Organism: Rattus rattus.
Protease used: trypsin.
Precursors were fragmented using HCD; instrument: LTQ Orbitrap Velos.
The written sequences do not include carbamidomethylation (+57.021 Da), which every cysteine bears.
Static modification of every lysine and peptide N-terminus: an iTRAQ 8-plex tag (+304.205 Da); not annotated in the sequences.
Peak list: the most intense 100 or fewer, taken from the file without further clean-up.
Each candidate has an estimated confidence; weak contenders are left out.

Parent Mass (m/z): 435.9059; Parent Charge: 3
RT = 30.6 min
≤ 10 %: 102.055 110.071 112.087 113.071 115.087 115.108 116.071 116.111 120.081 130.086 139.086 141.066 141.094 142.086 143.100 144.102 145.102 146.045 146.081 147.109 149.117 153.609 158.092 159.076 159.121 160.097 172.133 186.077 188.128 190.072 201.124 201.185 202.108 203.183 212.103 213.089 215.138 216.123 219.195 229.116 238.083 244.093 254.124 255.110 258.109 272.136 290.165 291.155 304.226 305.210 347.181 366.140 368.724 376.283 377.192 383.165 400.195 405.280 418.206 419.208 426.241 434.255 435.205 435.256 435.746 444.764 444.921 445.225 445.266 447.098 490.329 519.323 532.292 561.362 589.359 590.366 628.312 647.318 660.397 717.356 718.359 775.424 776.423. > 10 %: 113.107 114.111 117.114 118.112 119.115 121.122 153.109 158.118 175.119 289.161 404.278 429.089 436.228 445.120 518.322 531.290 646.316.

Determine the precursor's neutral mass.
1304.696 Da, the result of (m/z minus 1.00728) times 3.

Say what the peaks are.
518.322 b2, 175.119 y1, 404.278 b1, 646.316 y5, 117.114 reporter, 531.290 y4, 289.161 y2, 119.115 reporter, 114.111 reporter, 113.107 reporter, 118.112 reporter, 121.122 reporter, 116.111 reporter, 115.108 reporter, 158.092 y1-NH3, 272.136 y2-NH3, 775.424 b5, 418.206 y3, 305.210 cleaved tag, 647.318 y5 iso1, 589.359 b3, 532.292 y4 iso1, 717.356 y6, 519.323 b2 iso1, 102.055 E immonium, 405.280 b1 iso1, 419.208 y3 iso1, 290.165 y2 iso1, 776.423 b5 iso1, 718.359 y6 iso1, 376.283 a1, 490.329 a2, 660.397 b4, 400.195 y3-H2O, 112.087 R-NH3 immonium, 561.362 a3, 590.366 b3 iso1, 258.109 int. AAD, 628.312 y5-H2O

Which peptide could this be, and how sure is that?
VNAADIENR - high, 99%